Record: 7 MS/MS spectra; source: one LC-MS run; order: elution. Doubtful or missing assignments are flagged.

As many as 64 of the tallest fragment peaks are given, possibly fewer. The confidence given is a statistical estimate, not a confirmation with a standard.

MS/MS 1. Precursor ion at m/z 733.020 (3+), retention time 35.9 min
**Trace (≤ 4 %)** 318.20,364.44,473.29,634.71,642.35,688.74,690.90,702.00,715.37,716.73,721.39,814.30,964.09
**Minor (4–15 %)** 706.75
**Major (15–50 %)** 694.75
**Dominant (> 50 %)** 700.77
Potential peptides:
- [+229.1629]-SSS[+79.9663]QSGSGPSSPDSVLRPR: unlikely, 20%
- [+229.1629]-SS[+79.9663]SQSGSGPSSPDSVLRPR: unlikely, 15%
- [+229.1629]-S[+79.9663]SSQSGSGPSSPDSVLRPR: unlikely, 10%
- [+229.1629]-SSSQS[+79.9663]GSGPSSPDSVLRPR: unlikely, 5%
- other: possible, 50%
The fragments leave the site open.
Annotation, assuming the first: 364.44 -> y6^2 | 473.29 -> b3-98 | 700.77 -> precursor-98^3 | 706.75 -> y14^2 | 814.30 -> y16^2

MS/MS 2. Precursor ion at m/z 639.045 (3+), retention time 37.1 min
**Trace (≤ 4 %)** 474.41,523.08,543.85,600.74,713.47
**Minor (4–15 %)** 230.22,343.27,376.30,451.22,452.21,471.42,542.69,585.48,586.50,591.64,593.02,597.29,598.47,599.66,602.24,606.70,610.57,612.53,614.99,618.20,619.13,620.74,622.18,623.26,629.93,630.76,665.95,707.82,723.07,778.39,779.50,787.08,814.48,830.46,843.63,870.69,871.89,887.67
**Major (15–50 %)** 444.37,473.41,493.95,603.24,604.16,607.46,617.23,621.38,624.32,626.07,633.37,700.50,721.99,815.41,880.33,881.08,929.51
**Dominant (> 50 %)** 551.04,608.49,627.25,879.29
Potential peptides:
- [+229.1629]-IQNN[+0.9840]DNVGK[+229.1629]PK[+229.1629]: probable, 90%
Formula: C75[13C]12H146N19[15N]3O25; Monoisotopic mass: 1914.1143 Da; Backbone bonds with an ion: 9 of 10; From protein: Serine/arginine-rich splicing factor 4 (SRSF4, Q08170); Location: 277-287
Annotation: 343.27 -> b1 | 376.30 -> y1 | 444.37 -> y4^2 or y8^3 | 471.42 -> b2 | 473.41 -> y2 | 474.41 -> y2 13C | 493.95 -> y5^2 | 551.04 -> y6^2 | 585.48 -> b3 | 608.49 -> y7^2 | 633.37 -> precursor-18^3 | 665.95 -> y8^2 | 700.50 -> b4 | 721.99 -> b9^2 | 787.08 -> y10^2 | 815.41 -> b5 | 870.69 -> y4-17 | 887.67 -> y4 | 929.51 -> b6

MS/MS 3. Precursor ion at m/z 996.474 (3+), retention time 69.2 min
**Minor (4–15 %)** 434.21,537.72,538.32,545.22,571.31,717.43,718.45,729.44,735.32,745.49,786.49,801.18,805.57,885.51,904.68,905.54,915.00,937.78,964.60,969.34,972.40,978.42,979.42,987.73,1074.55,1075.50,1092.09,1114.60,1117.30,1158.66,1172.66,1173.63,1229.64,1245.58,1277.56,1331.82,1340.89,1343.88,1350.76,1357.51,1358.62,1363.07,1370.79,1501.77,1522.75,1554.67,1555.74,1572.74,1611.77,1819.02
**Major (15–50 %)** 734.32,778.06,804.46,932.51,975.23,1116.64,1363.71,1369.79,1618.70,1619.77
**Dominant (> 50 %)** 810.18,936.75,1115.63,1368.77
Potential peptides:
- [+229.1629]-TGSELSPVDGPVPGQM[+15.9949]DSGPVYHGDSR isolated at M+1: probable, 85%
- other: unlikely, 15%
Formula: C123[13C]4H197N34[15N]O46S; Monoisotopic mass: 2985.3977 Da; Backbone bonds with an ion: 10 of 26; From protein: Methylcytosine dioxygenase TET3 (TET3, O43151); Location: 121-147
Annotation: 434.21 -> y4 | 537.72 -> y10^2 | 571.31 -> y5 | 717.43 -> b5 | 734.32 -> y6 | 735.32 -> y6 13C | 786.49 -> b6-18 | 804.46 -> b6 | 805.57 -> b6 13C | 810.18 -> y15^2 | 936.75 -> y18^2 | 1074.55 -> y10 | 1075.50 -> y10 13C | 1092.09 -> y21^2 | 1115.63 -> b9 | 1116.64 -> b9 13C | 1172.66 -> b10 | 1173.63 -> b10 13C | 1350.76 -> b12-18 | 1368.77 -> b12 | 1369.79 -> b12 13C | 1522.75 -> b14 | 1618.70 -> y15 | 1619.77 -> y15 13C

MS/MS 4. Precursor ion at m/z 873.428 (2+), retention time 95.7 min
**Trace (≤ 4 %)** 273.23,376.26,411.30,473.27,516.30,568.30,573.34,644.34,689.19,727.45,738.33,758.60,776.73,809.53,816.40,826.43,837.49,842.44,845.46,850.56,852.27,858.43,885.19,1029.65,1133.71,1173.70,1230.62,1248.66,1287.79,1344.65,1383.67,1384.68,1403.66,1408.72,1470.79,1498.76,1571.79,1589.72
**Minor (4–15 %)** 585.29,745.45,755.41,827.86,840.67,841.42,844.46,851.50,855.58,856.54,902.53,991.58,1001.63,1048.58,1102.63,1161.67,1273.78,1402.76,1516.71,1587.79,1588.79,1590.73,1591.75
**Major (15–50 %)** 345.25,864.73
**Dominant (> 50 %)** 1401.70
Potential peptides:
- [+229.1629]-N[+0.9840]GNGATVFGISC[+57.0215]YR: confident, 99%
Formula: C72[13C]4H117N20[15N]O24S; Monoisotopic mass: 1744.8406 Da; Backbone bonds with an ion: 13 of 13; From protein: Late secretory pathway protein AVL9 homolog (AVL9, Q8NBF6); Location: 82-95
Annotation: 345.25 -> b1 | 516.30 -> b3 | 568.30 -> y4-17 | 573.34 -> b4 | 585.29 -> y4 | 644.34 -> b5 | 727.45 -> b6-18 | 745.45 -> b6 | 755.41 -> y6 | 826.43 -> b7-18 | 844.46 -> b7 | 845.46 -> b7 13C | 864.73 -> precursor-18^2 | 902.53 -> y7 | 991.58 -> b8 | 1001.63 -> y8 | 1048.58 -> b9 | 1102.63 -> y9 | 1161.67 -> b10 | 1248.66 -> b11 | 1344.65 -> y12 | 1383.67 -> y13-18 | 1384.68 -> y13-17 | 1401.70 -> y13 | 1402.76 -> y13 13C | 1408.72 -> b12 | 1571.79 -> b13

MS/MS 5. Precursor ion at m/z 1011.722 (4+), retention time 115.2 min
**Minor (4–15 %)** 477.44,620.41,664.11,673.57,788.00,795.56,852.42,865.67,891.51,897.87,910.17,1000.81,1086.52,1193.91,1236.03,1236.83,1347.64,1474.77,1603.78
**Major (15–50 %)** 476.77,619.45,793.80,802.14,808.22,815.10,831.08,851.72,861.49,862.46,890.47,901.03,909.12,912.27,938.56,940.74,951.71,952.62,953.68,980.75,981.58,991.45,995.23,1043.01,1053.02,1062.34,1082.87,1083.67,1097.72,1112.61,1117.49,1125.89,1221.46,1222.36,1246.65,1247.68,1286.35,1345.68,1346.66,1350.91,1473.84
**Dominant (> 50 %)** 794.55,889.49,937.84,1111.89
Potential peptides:
- [+229.1629]-QGS[+27.9949]GSSQPMEVQEGYGFGSGDDPYSSAEPHVSGVK[+229.1629]: unlikely, 30%
- [+229.1629]-QGSGS[+27.9949]SQPMEVQEGYGFGSGDDPYSSAEPHVSGVK[+229.1629]: unlikely, 30%
- [+229.1629]-QGSGSS[+27.9949]QPMEVQEGYGFGSGDDPYSSAEPHVSGVK[+229.1629]: unlikely, 30%
- other: unlikely, 10%
The fragments leave the site open.
From protein: Transcription intermediary factor 1-beta (TRIM28, Q13263); Location: 435-469
Annotation, assuming the first: 619.45 -> y4 | 664.11 -> y11^2 | 673.57 -> y18^3 or b11^2 | 815.10 -> y22^3 | 889.49 -> b7 | 890.47 -> b7 13C | 909.12 -> y15^2 | 937.84 -> y16^2 | 952.62 -> y7 | 953.68 -> y7 13C | 980.75 -> y17^2 | 1111.89 -> y20^2 | 1117.49 -> b9 | 1246.65 -> b10 | 1247.68 -> b10 13C | 1286.35 -> y23^2 | 1345.68 -> b11 | 1346.66 -> b11 13C | 1473.84 -> b12 | 1474.77 -> b12 13C

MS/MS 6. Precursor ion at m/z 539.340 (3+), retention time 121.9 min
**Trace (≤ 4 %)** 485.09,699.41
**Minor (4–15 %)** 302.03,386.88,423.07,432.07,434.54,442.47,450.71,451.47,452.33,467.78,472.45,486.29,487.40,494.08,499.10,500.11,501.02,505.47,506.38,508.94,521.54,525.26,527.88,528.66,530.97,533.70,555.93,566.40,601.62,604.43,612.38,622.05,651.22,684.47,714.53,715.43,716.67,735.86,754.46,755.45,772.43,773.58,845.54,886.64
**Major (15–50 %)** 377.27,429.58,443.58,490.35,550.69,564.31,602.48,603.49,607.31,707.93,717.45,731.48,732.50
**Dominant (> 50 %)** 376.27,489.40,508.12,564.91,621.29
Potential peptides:
- K[+229.1629]ADEVLEILK[+229.1629]: likely, 70%
- [+229.1629]-KADEVLEILK[+229.1629]: unlikely, 20%
The fragments leave the site open.
From protein: U5 small nuclear ribonucleoprotein 200 kDa helicase (SNRNP200, O75643); Location: 285-294
Annotation, assuming the first: 376.27 -> y1 | 377.27 -> y1 13C | 386.88 -> b5^2 | 443.58 -> b6^2 | 489.40 -> y2 | 508.12 -> b7^2 | 533.70 -> precursor-18^3 | 564.31 -> b8^2 | 602.48 -> y3 | 621.29 -> b9^2 | 714.53 -> y4-17 | 731.48 -> y4 | 754.46 -> b5-18 | 755.45 -> b5-17 | 772.43 -> b5

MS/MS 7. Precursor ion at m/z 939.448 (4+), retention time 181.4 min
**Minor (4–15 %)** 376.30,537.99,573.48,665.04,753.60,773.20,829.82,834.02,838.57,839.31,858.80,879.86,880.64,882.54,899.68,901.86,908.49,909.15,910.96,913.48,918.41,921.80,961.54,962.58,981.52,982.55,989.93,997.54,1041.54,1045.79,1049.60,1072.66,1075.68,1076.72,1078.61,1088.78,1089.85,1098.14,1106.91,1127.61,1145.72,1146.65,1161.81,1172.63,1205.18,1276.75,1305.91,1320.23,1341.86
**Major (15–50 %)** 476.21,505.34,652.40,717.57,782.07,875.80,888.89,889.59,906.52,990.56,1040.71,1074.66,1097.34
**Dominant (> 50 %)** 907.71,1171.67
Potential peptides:
- [+229.1629]-SVNSGTWIASNSELTPSES[+79.9663]LATTDDETFEK[+229.1629]: unlikely, 35%
- [+229.1629]-SVNSGTWIASNSELTPSESLAT[+79.9663]TDDETFEK[+229.1629]: unlikely, 15%
- [+229.1629]-SVNSGTWIASNSELTPSESLATT[+79.9663]DDETFEK[+229.1629]: unlikely, 15%
- [+229.1629]-SVNSGTWIASNSELTPS[+79.9663]ESLATTDDETFEK[+229.1629]: unlikely, 15%
- other: unlikely, 20%
The fragments leave the site open.
From protein: Pericentriolar material 1 protein (PCM1, Q15154); Location: 1446-1475
Annotation, assuming the first: 376.30 -> y1 | 505.34 -> y2 | 652.40 -> y3 | 753.60 -> y4 | 882.54 -> y5 | 888.89 -> b15^2 | 961.54 -> b7 | 962.58 -> b7 13C | 989.93 -> y15^2 | 997.54 -> y6 | 1040.71 -> y16^2 | 1045.79 -> b18^2 | 1074.66 -> b8 | 1075.68 -> b8 13C | 1097.34 -> y17^2 | 1127.61 -> b9-18 | 1145.72 -> b9 | 1146.65 -> b9 13C | 1161.81 -> y18^2 | 1205.18 -> y19^2 | 1305.91 -> y21^2

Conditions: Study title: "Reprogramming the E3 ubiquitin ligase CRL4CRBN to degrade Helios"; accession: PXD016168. The material is from Homo sapiens. The proteins underwent trypsin digestion. Instrument: Orbitrap Fusion Lumos (fragmentation by CID). Fragment masses are of low resolution, good to about 0.5 m/z.